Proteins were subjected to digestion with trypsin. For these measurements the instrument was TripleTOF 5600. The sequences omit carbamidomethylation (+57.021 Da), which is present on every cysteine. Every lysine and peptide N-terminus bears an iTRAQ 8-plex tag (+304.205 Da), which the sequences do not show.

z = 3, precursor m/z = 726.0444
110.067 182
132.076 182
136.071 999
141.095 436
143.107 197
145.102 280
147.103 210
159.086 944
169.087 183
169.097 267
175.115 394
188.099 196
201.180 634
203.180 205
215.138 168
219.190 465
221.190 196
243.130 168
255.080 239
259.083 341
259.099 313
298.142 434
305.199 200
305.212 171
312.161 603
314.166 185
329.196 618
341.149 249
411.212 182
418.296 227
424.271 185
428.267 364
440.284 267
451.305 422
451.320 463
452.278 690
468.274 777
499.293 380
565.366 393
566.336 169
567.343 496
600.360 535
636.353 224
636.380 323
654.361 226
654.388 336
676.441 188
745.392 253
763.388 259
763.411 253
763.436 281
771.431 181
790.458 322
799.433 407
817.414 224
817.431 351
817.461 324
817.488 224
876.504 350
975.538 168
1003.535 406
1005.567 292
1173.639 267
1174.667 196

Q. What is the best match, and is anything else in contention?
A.
#1 YVSYWPAELYTAVPGR (high)

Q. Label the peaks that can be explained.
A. 468.274 = b1, 329.196 = y3, 312.161 = y3-NH3, 600.360 = y6, 567.343 = b2, 298.142 = PAE internal, 799.433 = b4-H2O, 1003.535 = b5, 499.293 = y5, 428.267 = y4, 817.431 = b4, 876.504 = y8, 654.388 = b3, 636.380 = b3-H2O, 440.284 = a1, 1173.639 = y11, 763.411 = y7, 745.392 = y7-H2O, 975.538 = a5

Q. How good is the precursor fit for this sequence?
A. theoretical_mz=726.0509; error=-8.9 ppm.

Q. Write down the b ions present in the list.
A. b1, b2, b3, b4 and b5.